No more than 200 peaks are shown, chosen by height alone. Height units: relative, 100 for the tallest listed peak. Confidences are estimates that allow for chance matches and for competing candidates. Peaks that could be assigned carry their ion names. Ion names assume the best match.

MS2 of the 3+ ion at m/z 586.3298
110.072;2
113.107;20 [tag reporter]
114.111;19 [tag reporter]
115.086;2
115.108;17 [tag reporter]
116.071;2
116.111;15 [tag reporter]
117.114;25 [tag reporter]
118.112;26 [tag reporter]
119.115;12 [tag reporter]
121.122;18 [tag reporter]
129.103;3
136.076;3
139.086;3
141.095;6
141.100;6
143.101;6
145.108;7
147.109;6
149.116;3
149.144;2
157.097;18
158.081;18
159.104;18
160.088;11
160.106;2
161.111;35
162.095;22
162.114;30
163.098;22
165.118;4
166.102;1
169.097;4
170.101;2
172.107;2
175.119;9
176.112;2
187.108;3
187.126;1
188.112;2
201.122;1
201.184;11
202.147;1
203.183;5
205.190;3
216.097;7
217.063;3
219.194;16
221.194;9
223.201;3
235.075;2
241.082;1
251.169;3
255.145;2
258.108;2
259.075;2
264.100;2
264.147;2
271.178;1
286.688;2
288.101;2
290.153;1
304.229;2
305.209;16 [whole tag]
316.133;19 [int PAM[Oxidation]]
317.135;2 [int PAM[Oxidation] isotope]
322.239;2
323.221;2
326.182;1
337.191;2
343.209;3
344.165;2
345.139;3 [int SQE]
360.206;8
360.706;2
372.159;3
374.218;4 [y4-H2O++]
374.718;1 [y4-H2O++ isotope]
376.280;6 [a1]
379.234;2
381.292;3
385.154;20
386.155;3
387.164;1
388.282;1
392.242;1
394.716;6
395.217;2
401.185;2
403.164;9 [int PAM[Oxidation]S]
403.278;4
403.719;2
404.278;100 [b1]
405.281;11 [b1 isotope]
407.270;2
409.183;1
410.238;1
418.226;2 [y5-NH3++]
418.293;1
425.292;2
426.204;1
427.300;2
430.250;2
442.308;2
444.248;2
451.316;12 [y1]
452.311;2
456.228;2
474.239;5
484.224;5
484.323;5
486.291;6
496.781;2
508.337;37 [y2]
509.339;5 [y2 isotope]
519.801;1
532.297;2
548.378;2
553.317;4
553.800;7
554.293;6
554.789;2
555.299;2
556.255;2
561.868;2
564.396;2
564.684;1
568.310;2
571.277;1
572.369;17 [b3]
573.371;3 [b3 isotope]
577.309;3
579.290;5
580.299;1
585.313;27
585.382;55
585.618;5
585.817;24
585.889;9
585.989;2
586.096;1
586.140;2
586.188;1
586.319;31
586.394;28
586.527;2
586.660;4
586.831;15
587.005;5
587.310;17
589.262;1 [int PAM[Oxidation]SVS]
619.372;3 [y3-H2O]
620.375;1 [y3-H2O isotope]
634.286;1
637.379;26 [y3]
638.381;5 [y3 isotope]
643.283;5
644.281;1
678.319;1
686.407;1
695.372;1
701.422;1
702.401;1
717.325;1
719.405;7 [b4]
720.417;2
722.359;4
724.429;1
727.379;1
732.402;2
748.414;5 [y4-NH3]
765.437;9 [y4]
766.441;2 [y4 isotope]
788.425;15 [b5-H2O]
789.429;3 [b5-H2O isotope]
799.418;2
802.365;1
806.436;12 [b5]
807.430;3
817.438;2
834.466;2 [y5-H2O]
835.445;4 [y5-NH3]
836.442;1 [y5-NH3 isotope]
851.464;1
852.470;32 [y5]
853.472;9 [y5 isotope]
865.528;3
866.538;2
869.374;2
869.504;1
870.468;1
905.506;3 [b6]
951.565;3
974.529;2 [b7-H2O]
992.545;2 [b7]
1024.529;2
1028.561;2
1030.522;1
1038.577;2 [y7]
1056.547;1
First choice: [iTRAQ8plex]-VPAM[Oxidation]SVSQEGK[iTRAQ8plex]
Match confidence: confident, 99%
Modified residues: an iTRAQ 8-plex tag on the N-terminus, oxidation on M4 and an iTRAQ 8-plex tag on K11
Precursor mass error: +1.4 ppm
Share of listed intensity explained: 41%
Cleavages seen: 9 of 10
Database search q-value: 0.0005
Species: Phaeodactylum tricornutum
Observed mass: 1755.968 Da

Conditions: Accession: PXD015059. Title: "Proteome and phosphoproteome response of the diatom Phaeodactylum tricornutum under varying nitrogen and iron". The biological material was derived from Phaeodactylum tricornutum. Recorded for this sample: material: cells. Proteolysis was carried out with trypsin. Mass spectrometer used: LTQ Orbitrap Velos.